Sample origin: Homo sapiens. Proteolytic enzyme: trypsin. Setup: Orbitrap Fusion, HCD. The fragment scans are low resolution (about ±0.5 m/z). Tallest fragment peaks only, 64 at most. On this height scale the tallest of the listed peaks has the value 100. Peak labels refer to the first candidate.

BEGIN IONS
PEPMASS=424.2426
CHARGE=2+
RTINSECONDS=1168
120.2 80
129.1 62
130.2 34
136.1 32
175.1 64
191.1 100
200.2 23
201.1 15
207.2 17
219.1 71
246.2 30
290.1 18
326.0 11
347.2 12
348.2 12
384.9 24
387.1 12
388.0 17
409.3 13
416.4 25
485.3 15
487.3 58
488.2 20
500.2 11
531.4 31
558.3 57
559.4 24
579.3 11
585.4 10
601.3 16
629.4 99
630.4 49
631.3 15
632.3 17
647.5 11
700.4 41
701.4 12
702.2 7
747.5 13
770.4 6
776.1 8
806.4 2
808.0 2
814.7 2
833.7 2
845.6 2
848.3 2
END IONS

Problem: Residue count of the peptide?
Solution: It has 8 residues.

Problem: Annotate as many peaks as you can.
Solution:
m/z 558.3: y5
m/z 629.4: y6 +A
m/z 700.4: y7 +A
m/z 219.1: b2 +FA
m/z 290.1: b3 +A
m/z 387.1: b4 +P
m/z 129.1: y1-18
m/z 191.1: a2
m/z 559.4: y5 M+1
m/z 630.4: y6 M+1

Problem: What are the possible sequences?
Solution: {"FAAPTRGK": "99%"}

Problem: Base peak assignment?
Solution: At m/z 191.1 the ion is a2, which denotes the first 2 residues (FA), charge 1+, minus CO.

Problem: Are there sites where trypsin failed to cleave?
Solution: Missed cleavage count: 1; located after R6.

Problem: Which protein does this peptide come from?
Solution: RING finger protein 150 (RNF150, Q9ULK6), residues 108 to 115.

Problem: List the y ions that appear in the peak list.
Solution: y5, y6 and y7.